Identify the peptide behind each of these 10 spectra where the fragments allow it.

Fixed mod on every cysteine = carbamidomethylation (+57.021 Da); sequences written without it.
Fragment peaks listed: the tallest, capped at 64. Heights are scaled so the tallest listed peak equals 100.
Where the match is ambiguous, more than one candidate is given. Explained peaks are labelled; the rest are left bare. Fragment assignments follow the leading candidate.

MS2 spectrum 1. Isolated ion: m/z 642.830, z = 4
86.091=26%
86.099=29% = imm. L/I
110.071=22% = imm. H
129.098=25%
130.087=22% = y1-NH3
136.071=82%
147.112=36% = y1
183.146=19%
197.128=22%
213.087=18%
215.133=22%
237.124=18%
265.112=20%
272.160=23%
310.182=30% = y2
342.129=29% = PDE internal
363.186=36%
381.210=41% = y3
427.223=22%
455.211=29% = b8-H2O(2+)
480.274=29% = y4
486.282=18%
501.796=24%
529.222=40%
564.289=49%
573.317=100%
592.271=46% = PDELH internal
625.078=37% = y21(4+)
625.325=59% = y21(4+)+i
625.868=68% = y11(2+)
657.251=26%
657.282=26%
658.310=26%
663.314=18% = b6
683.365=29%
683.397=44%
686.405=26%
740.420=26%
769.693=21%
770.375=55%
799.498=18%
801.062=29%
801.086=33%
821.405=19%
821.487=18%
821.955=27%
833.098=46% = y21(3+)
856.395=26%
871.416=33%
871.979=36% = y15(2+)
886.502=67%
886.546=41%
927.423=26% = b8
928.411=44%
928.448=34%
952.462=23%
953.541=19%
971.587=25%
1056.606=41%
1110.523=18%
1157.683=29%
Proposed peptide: APDELHYTYLDTFGRPVIVAYK
ID confidence: strong

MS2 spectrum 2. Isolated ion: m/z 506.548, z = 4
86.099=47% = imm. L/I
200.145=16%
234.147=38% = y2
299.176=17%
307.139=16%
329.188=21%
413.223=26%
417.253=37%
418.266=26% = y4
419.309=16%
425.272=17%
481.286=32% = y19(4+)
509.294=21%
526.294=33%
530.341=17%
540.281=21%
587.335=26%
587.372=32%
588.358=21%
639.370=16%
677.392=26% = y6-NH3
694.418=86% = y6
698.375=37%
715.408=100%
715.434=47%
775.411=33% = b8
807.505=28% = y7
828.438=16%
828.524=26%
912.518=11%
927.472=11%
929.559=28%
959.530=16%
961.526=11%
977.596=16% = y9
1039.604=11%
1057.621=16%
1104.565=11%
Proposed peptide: TGVTGPYVLGTGLILYALSK
ID confidence: strong

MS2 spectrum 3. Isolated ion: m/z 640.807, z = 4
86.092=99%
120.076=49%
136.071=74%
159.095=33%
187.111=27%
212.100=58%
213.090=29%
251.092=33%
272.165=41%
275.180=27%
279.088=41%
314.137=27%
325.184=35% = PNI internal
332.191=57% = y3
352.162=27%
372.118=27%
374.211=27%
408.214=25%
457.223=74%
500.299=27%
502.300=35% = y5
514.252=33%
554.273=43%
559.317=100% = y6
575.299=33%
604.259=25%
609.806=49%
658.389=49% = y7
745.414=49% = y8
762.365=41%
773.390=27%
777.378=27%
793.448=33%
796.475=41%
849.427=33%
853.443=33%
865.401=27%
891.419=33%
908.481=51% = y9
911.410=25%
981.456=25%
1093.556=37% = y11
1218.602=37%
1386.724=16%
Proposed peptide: DYICPNIWLEYGQYSVGGIGQK
ID confidence: strong

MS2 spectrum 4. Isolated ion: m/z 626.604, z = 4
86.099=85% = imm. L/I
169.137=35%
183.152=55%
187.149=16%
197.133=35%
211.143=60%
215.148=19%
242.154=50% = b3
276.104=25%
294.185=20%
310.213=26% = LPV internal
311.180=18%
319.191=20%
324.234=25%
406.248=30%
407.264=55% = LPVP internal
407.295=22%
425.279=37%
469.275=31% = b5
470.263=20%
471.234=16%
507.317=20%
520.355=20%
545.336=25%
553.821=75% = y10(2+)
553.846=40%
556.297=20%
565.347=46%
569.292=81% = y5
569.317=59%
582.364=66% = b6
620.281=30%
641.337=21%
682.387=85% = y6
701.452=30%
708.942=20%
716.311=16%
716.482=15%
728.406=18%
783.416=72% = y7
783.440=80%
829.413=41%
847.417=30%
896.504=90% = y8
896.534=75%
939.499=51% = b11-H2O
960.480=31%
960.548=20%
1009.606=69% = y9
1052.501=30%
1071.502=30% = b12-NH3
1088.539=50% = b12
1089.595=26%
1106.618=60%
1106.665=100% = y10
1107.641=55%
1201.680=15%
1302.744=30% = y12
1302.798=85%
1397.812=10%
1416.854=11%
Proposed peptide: GAILNISSGSGMLPVPLLTIYSATK
ID confidence: strong

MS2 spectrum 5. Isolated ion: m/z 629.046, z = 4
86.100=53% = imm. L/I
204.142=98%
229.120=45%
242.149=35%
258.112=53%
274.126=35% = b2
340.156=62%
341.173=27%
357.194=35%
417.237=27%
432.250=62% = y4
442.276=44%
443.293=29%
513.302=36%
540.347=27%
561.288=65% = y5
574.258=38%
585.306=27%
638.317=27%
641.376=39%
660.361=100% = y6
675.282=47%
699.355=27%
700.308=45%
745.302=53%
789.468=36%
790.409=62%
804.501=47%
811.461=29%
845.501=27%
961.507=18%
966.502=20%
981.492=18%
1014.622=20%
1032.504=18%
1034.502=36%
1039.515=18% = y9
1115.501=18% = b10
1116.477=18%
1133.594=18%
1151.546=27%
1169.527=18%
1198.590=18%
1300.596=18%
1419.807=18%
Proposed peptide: LCDVGEAIQEVMESYEVEIDGK
ID confidence: weak

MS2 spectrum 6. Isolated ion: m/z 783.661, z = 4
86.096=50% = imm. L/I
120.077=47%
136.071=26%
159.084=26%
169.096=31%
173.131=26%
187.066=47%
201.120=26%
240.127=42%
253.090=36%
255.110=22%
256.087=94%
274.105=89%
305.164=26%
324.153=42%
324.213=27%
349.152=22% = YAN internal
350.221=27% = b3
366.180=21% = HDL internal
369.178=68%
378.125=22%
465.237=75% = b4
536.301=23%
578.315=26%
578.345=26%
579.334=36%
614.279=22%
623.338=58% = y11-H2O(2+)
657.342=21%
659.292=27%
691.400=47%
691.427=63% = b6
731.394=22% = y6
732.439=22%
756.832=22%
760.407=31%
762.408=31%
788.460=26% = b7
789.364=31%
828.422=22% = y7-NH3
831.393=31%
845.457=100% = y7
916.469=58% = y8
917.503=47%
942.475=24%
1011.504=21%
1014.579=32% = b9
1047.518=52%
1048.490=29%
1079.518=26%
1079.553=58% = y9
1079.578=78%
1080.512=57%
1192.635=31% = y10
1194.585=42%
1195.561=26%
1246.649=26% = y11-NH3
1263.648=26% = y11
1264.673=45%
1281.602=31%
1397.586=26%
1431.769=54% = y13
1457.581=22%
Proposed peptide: LVHDLLPPEVCSLLNPAAIYANNEISLR
ID confidence: strong

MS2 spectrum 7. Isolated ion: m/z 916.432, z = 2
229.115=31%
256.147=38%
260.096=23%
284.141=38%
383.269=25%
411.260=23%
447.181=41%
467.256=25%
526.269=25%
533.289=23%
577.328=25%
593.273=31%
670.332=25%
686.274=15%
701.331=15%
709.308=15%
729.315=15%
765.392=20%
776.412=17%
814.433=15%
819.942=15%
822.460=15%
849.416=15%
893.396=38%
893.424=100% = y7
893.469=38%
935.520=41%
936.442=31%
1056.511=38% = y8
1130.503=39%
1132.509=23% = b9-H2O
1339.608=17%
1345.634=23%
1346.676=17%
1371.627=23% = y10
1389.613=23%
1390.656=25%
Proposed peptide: LSPYEWYNPHPCLR
ID confidence: weak

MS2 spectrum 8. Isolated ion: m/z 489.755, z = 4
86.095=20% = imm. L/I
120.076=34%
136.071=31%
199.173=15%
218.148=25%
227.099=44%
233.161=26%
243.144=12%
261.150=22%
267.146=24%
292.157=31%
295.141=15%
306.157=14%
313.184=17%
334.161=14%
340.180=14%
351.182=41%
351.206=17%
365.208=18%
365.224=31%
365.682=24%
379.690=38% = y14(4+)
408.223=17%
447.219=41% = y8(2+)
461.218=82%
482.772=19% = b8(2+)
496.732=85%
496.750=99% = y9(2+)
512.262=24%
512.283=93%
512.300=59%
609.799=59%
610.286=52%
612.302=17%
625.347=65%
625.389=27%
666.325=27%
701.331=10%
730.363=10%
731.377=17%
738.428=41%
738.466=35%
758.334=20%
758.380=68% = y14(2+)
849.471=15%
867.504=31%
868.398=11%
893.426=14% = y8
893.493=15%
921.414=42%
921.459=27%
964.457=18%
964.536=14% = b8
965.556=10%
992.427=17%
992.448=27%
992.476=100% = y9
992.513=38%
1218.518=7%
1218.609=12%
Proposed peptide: RQRHSVSIVETNLGM(ox)GR
ID confidence: weak

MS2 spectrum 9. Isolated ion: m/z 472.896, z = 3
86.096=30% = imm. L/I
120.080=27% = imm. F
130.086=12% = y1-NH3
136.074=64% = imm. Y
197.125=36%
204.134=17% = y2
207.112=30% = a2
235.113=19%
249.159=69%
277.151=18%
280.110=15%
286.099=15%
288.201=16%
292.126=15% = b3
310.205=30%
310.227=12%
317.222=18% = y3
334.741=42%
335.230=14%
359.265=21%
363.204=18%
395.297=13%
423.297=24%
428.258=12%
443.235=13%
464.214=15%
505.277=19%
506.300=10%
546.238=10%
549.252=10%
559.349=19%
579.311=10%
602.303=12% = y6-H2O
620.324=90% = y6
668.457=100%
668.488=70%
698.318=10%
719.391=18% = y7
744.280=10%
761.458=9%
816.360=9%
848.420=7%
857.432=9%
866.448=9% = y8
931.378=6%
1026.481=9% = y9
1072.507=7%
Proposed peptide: AYGVCFVDTSLGK
ID confidence: very strong

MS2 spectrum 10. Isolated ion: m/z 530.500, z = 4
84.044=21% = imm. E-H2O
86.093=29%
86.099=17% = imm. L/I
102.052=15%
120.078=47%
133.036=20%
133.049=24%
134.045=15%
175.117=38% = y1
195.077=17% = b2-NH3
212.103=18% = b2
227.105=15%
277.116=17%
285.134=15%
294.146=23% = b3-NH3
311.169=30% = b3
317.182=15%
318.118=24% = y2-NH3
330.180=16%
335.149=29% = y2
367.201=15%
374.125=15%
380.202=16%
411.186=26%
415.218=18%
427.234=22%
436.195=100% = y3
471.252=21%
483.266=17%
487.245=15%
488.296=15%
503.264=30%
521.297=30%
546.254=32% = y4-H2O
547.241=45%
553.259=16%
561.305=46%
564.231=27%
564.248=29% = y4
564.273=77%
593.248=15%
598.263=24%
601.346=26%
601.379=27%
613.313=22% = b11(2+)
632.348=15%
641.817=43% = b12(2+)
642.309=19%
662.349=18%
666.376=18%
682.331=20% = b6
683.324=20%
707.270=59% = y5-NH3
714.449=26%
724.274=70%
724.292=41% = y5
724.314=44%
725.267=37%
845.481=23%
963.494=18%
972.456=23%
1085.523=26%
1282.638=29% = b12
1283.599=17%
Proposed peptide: NPVSFHPLFEGGLCQTCR
ID confidence: very strong

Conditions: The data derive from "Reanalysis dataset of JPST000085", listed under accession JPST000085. The biological material was derived from Homo sapiens. Proteolytic enzyme: trypsin. Data acquired on TripleTOF 5600.